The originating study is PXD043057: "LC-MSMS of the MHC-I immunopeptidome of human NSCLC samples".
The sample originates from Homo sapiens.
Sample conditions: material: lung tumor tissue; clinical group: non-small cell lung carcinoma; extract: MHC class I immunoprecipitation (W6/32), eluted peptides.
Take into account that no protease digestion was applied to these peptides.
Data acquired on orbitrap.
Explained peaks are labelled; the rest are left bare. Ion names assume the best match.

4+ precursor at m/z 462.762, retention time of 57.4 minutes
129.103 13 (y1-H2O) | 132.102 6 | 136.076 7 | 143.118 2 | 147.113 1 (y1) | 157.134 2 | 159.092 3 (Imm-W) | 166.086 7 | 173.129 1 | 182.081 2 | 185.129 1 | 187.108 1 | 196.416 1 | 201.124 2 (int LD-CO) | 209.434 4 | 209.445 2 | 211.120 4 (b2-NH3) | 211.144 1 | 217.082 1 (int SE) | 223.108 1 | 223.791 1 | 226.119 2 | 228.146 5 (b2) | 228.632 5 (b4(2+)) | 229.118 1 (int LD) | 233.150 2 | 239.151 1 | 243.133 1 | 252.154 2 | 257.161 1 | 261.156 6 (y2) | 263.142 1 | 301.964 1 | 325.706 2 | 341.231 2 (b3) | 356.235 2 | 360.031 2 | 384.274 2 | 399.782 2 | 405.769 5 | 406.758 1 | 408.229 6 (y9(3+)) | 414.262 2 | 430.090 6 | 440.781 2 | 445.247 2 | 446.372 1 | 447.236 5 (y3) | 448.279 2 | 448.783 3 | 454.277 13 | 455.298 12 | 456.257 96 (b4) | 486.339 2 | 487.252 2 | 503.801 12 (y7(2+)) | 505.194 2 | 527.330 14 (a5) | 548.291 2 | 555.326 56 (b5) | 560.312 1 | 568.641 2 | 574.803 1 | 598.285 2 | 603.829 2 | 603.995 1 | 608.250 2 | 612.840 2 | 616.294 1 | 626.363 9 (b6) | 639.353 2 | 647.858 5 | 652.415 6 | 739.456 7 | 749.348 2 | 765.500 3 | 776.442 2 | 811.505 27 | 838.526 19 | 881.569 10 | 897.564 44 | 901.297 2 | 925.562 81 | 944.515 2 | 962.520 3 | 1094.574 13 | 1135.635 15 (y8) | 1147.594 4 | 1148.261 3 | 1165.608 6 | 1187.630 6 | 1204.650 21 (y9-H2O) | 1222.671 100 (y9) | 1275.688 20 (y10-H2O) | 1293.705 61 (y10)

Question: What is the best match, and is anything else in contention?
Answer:
1. ARLDVASEFRKKWNK [very strong]

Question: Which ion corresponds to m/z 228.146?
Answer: The peak at m/z 228.146 is the ion b2, which here means the first 2 residues (AR), charge 1+.